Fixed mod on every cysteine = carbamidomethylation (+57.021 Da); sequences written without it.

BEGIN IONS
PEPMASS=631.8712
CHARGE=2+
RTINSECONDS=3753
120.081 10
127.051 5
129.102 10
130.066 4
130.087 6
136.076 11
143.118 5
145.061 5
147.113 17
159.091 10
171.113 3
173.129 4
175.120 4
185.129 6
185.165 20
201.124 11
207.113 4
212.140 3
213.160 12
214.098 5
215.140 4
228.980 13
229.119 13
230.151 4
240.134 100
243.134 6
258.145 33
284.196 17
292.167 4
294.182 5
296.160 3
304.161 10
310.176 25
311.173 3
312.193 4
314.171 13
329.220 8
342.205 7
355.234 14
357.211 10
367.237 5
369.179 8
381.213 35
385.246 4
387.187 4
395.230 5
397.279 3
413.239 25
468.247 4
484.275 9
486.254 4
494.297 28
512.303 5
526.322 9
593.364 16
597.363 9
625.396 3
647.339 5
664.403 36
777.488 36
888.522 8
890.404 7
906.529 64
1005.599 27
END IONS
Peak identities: 147.113 (y1 +K), 310.176 (y2 +Y), 381.213 (y3 +A), 494.297 (y4 +I), 593.364 (y5 +V), 664.403 (y6 +A), 777.488 (y7 +I), 906.529 (y8 +E), 1005.599 (y9 +V), 145.061 (b2 +GS), 258.145 (b3 +L), 357.211 (b4 +V), 486.254 (b5 +E), 129.102 (y1-H2O), 130.087 (y1-NH3), 292.167 (y2-H2O), 888.522 (y8-H2O), 127.051 (b2-H2O), 240.134 (b3-H2O), 468.247 (b5-H2O), 230.151 (a3), 329.220 (a4), 143.118 (AV-CO internal), 171.113 (AV internal), 173.129 (SL-CO internal), 185.129 (IA internal), 185.165 (LV-CO internal), 201.124 (SL internal), 213.160 (LV internal), 215.140 (EI-CO internal), 229.119 (VE internal), 243.134 (EI internal), 284.196 (IAV internal), 296.160 (EIA-H2O internal), 314.171 (EIA internal), 355.234 (AVIA internal), 397.279 (IAVI internal), 413.239 (VEIA internal), 136.076 (imm Y)
Best candidate: GSLVEIAVIAYK
Match probability: 99%
Other contenders: -
Mods: none; Chemical formula: C59H99N13O17; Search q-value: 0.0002; Precursor neutral mass: 1261.728 Da; Residues whose order the peaks leave open: G1-S2

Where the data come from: Sample details: organism: Metallosphaera javensis; material: whole cells; treatment: none (host monoculture). Digestion enzyme: trypsin. Precursors were fragmented using HCD; instrument: Orbitrap Exploris 480.